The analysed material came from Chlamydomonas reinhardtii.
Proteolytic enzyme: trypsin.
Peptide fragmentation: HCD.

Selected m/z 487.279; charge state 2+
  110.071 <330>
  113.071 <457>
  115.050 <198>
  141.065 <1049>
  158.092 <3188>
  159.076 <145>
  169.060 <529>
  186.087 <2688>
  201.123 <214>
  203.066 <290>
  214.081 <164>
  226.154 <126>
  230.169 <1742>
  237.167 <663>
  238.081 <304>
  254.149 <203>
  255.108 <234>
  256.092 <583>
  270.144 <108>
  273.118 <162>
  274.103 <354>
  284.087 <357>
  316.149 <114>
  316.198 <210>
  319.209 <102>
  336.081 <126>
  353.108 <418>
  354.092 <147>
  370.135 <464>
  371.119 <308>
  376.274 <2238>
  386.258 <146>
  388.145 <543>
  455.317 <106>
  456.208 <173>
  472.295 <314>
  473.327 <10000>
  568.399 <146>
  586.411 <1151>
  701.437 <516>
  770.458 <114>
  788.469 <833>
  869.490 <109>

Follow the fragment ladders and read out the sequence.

Precursor record: m/z 487.279 | charge 2+ | neutral mass 972.543 Da.

y ladder as read from the C-terminus, with water plus a proton (19.018) as the base:
y1 376.274: +357.256 = K(+229.16)
y2 473.327: +97.053 = P
y3 586.411: +113.084 = L/I
y4 701.437: +115.026 = D
y5 788.469: +87.032 = S
Last y -> MH+ (whole peptide): 185.08 = maybe A + N, or G + Q; order not shown

b ladder (N-terminus first), start = proton (1.007):
b2 186.087: +185.080 = maybe A + N, or G + Q; order not shown
b3 273.118: +87.031 = S
b4 388.145: +115.027 = D
Subtract the last b ion from the whole peptide (MH+, less water): 567.40 = a gap (residues unknown)

These singly charged ions give only part of the sequence: (185.080 Da)SDLPK(tmt). Mass does not tell L from I, so L stands for either.

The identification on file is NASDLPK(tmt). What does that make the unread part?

185.080 = NA (calculated 185.080)
Total: 972.544 Da calculated, 972.543 Da from the precursor.

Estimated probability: 99%
What each peak is: int AS-H2O = 141.065 | a2+ = 158.092 | int AS = 159.076 | b2-NH3+ = 169.060 | b2+ = 186.087 | int SD = 203.066 | intact tag = 230.169 | b3-H2O+ = 255.108 | b3-NH3+ = 256.092 | b3+ = 273.118 | int ASD = 274.103 | int SDL = 316.149 | b4-H2O+ = 370.135 | b4-NH3+ = 371.119 | y1+ = 376.274 | b4+ = 388.145 | y2-H2O+ = 455.317 | y2+ = 473.327 | y3-H2O+ = 568.399 | y3+ = 586.411 | y4+ = 701.437 | y5-H2O+ = 770.458 | y5+ = 788.469